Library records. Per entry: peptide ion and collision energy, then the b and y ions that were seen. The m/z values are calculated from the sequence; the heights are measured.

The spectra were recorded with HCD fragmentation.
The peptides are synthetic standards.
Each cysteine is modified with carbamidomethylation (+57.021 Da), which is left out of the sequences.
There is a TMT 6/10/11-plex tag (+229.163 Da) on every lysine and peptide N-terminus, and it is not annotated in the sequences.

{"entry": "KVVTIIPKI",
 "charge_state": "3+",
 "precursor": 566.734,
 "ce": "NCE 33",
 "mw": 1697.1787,
 "mass_to_charge": [293.7099,294.2177,343.7519,350.2520,393.2861,443.8099,489.3598,500.3520,556.3862,556.8940,586.4125,587.4281,686.4965,699.4966,785.5649,812.5807,886.6126,913.6284,999.6967,1012.6968,1111.7653,1112.7808],
 "h": [13,9,14,2,36,35,4,71,8,84,100,29,1,11,2,4,2,7,4,2,2,8],
 "ion": ["y3(2+)","b1(2+)","b2(2+)","y4(2+)","b3(2+)","b4(2+)","y2","b5(2+)","y8(2+)","b6(2+)","y3","b1","b2","y4","b3","y5","b4","y6","b5","y7","y8","b6"]}

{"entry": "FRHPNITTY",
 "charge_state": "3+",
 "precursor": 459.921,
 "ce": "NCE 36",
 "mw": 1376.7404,
 "mass_to_charge": [182.0812,267.1735,283.1288,335.7030,377.2386,384.2293,441.2508,497.7928,533.3397,548.3167,598.8405,670.3986,881.4943],
 "h": [34,2,7,8,2,4,100,16,10,11,3,4,5],
 "ion": ["y1","b2(2+)","y2","b3(2+)","b1","b4(2+)","b5(2+)","b6(2+)","b2","b7(2+)","b8(2+)","b3","b5"]}

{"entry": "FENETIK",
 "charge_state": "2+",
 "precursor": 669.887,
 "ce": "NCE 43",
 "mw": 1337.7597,
 "mass_to_charge": [376.2757,377.2386,489.3598,506.2812,590.4075,620.3242,719.4501,749.3668,833.4930,850.4144,962.5356,963.4985],
 "h": [100,44,38,47,33,28,13,40,10,33,9,15],
 "ion": ["y1","b1","y2","b2","y3","b3","y4","b4","y5","b5","y6","b6"]}

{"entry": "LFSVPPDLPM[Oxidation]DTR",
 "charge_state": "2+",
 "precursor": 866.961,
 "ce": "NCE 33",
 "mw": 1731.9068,
 "mass_to_charge": [175.1190,276.1666,343.2543,391.1936,490.3227,529.2527,577.3547,635.2817,676.4232,748.3658,863.3928,985.5556,1057.4983,1098.6396,1156.5667,1195.6924,1243.5988,1390.6671,1457.7548],
 "h": [12,100,48,3,34,3,73,4,100,32,2,35,31,7,3,1,3,4,2],
 "ion": ["y1","y2","b1","y3","b2","y9(2+)","b3","y5","b4","y6","y7","b7","y9","b8","y10","b9","y11","y12","b11"]}

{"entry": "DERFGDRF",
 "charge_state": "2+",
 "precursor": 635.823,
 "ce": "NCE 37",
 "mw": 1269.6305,
 "mass_to_charge": [166.0863,322.1874,345.1971,399.2063,463.7276,474.2397,475.2325,553.2830,641.3042,926.4479,949.4577],
 "h": [10,46,31,11,78,10,35,100,15,9,53],
 "ion": ["y1","y2","b1","y6(2+)","y7(2+)","b2","b6(2+)","b7(2+)","y5","y7","b6"]}

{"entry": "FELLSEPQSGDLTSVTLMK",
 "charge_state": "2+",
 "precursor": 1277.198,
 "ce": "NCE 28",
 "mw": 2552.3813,
 "mass_to_charge": [376.2757,377.2386,506.2812,507.3162,619.3653,620.4003,721.4479,732.4493,803.4396,819.4814,820.5164,907.5484,948.5240,1008.5961,1024.5610,1045.5768,1121.6802,1173.6353,1260.6674,1293.7285,1317.6888,1380.7606,1432.7157,1508.8192,1545.7998,1605.8719,1646.8475,1734.9146,1821.9465,1832.9479,1935.0306],
 "h": [21,6,16,14,23,11,19,43,6,22,9,9,100,5,2,2,19,7,7,7,3,7,12,2,2,50,2,5,6,2,3],
 "ion": ["y1","b1","b2","y2","b3","y3","y4","b4","y13(2+)","b5","y5","y6","b6","y7","y17(2+)","b7","y8","b8","b9","y10","b10","y11","b11","y12","b12","y13","b13","y14","y15","b15","y16"]}

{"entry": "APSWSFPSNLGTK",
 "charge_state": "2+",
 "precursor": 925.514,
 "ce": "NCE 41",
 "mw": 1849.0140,
 "mass_to_charge": [301.2073,376.2757,398.2601,477.3234,485.2921,534.3448,647.4290,671.3714,758.4034,761.4719,848.5039,905.4719,945.5566,1092.6251,1179.6571,1203.5996,1549.8212],
 "h": [100,42,8,20,25,48,18,17,25,9,7,9,37,5,4,3,2],
 "ion": ["b1","y1","b2","y2","b3","y3","y4","b4","b5","y5","y6","b6","y7","y8","y9","b9","y12"]}